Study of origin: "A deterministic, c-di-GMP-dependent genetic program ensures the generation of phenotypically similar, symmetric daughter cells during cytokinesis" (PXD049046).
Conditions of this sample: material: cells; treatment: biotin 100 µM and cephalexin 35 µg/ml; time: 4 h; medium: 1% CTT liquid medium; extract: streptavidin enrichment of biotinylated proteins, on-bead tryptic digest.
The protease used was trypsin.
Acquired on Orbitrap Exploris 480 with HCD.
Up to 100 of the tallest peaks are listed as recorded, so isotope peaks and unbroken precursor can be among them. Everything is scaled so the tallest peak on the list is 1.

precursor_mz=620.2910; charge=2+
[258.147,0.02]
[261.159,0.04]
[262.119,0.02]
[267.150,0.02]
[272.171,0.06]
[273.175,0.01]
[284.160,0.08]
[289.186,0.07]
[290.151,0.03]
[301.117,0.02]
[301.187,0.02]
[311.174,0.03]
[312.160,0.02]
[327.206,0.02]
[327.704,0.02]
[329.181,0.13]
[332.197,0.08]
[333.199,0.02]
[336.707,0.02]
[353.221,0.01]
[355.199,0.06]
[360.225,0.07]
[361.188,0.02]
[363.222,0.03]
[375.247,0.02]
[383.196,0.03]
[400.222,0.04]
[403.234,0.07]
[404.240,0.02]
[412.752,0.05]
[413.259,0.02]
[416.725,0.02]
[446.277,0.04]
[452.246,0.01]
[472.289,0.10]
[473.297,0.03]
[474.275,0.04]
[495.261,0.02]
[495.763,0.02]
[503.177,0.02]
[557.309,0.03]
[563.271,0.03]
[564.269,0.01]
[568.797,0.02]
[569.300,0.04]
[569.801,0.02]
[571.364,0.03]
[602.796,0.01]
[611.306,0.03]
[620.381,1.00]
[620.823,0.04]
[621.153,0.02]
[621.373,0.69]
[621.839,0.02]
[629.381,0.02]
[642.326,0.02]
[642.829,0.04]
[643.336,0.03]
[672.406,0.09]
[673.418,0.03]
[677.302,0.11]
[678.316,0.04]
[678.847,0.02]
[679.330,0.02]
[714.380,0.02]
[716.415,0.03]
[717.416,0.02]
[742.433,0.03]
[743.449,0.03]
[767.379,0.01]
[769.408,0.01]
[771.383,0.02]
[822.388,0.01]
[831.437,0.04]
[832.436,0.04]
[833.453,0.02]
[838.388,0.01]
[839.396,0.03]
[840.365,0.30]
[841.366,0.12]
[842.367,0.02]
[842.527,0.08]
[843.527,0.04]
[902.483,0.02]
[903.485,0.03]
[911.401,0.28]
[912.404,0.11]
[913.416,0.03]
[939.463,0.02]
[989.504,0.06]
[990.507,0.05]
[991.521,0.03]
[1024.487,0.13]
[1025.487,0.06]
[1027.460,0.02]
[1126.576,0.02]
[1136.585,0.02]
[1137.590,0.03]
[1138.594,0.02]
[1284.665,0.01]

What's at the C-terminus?
Arginine (R)

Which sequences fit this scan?
TNLAYNC(+57.02)LDR (confidence 99%)

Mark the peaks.
mz,ion
403.234,y3
677.302,y5
840.365,y6
911.401,y7
1024.487,y8
329.181,b3
400.222,b4
311.174,b3-H2O
383.196,b4-NH3
301.187,a3
404.240,y3 isotope
841.366,y6 isotope
842.367,y6 2nd isotope
912.404,y7 isotope
1025.487,y8 isotope

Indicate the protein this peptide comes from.
Acetyl-coenzyme A synthetase (acsA, A0AAE6FYK7), residues 91 to 100; it is shared, with other genes numbering 1.

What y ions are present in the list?
y3, y5, y6, y7 and y8.

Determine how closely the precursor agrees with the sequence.
Error -3.2 ppm vs. calculated m/z 620.2930.

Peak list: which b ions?
b3 and b4.